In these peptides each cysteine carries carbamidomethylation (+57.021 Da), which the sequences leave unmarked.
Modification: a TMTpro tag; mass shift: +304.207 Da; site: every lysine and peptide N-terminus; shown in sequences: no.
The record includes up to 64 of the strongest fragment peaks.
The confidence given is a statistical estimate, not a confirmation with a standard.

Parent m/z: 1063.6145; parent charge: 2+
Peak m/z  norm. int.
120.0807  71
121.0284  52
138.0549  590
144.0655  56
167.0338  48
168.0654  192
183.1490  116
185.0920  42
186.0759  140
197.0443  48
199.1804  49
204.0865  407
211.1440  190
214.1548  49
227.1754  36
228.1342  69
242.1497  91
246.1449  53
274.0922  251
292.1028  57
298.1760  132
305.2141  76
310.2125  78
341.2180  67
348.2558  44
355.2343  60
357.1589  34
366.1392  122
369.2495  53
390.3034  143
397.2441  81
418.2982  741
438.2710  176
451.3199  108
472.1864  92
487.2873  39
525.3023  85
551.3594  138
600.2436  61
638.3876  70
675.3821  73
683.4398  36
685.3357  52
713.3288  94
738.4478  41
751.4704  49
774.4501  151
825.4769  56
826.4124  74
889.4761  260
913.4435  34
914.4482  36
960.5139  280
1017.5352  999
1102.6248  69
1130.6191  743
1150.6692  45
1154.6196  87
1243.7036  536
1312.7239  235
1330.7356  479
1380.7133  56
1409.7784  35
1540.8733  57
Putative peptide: IPCVDAGLISPLVQLLN - 99%
Mods: only the fixed ones
Molecular formula: C90[13C]7H165N21[15N]2O27S
Error: +0.1 ppm
Bonds covered: 12 of 16
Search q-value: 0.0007
From protein: Rap1 GTPase-GDP dissociation stimulator 1 (Rap1gds1, A0A0G2K1D2)
Termini: one end was not made by the enzyme
Residues whose order the peaks leave open: P2-C3, P11-L12, Q14-L15, L16-N17
Assignments: 183.1490 -> internal PL-28, 185.0920 -> internal SP, 199.1804 -> internal LI-28, 211.1440 -> internal PL, 214.1548 -> internal QL-28, 227.1754 -> internal LI, 228.1342 -> y2-18, 242.1497 -> internal QL, 246.1449 -> y2, 298.1760 -> internal ISP, 305.2141 -> cleaved tag, 310.2125 -> internal PLV, 341.2180 -> y3-18, 355.2343 -> internal QLL, 357.1589 -> internal PCV, 390.3034 -> a1, 397.2441 -> internal SPLV, 418.2982 -> b1, 438.2710 -> internal PLVQ, 472.1864 -> internal PCVD, 487.2873 -> y4, 600.2436 -> internal PCVDAG, 675.3821 -> b3, 774.4501 -> b4, 889.4761 -> b5, 960.5139 -> b6, 1017.5352 -> b7, 1102.6248 -> a8, 1130.6191 -> b8, 1243.7036 -> b9, 1312.7239 -> b10-18, 1330.7356 -> b10, 1409.7784 -> b11-18, 1540.8733 -> b12

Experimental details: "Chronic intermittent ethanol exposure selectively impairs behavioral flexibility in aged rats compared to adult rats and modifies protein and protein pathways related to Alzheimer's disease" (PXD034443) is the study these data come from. Sample source (organism): Rattus norvegicus. Peptides were generated by digestion with trypsin. The measurements were made on Q Exactive HF.